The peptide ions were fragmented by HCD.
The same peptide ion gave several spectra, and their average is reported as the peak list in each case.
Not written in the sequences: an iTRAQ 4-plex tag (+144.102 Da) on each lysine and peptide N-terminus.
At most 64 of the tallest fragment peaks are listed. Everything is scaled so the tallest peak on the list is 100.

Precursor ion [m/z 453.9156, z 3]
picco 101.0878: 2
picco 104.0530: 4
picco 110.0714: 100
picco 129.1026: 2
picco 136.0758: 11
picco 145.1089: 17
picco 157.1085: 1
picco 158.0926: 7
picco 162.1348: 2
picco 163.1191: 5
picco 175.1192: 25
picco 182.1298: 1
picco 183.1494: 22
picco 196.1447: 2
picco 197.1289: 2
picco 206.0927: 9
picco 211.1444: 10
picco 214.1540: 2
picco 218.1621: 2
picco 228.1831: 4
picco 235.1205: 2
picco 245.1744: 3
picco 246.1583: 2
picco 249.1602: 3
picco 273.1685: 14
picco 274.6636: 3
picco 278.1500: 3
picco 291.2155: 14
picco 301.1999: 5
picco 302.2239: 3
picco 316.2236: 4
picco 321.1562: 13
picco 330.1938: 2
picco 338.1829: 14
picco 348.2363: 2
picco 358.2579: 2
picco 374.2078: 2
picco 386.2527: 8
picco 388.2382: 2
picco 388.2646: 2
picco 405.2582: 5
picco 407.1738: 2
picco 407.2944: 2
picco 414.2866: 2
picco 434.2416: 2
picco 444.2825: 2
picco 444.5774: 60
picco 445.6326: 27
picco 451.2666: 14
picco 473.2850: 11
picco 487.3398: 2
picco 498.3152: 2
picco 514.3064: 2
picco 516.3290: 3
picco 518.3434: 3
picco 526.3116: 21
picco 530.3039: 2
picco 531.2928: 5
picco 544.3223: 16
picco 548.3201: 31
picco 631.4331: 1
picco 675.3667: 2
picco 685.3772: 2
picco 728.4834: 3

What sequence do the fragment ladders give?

For the precursor at m/z 453.9156 in charge state 3+, the neutral mass is 1358.725 Da.

y fragments, read from the C-terminus, starting with one water and one proton (19.018):
y1 175.1192: +156.1014 = R
y2 338.1829: +163.0637 = Y
y3 451.2666: +113.0837 = L/I
y4 548.3201: +97.0535 = P
y5 685.3772: +137.0571 = H
Taking the last y ion from MH+ leaves 674.36 = an unread stretch

b ions read from the N-terminal end; the starting point is a proton (1.007):
b1 273.1685: +272.1612 = Q with the terminal +144.10
b2 386.2527: +113.0842 = L/I
b3 473.2850: +87.0323 = S
b4 544.3223: +71.0373 = A
b5 675.3667: +131.0444 = M

Peptide: QLSAMHPIYR | calculated mass: 1358.725 Da. The ladders do not distinguish L from I.

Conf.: 99%
Annotation: 104.0530: imm. M; 110.0714: imm. H; 136.0758: imm. Y; 145.1089: whole tag; 157.1085: y1-H2O; 158.0926: y1-NH3; 175.1192: y1; 183.1494: int. PI-CO; 211.1444: int. PI; 235.1205: int. HP; 245.1744: a1; 273.1685: b1; 274.6636: y4^2; 321.1562: y2-NH3; 338.1829: y2; 358.2579: a2; 374.2078: int. PIY; 386.2527: b2; 434.2416: y3-NH3; 451.2666: y3; 473.2850: b3; 516.3290: a4; 526.3116: b4-H2O; 530.3039: y4-H2O; 531.2928: y4-NH3; 544.3223: b4; 548.3201: y4; 675.3667: b5; 685.3772: y5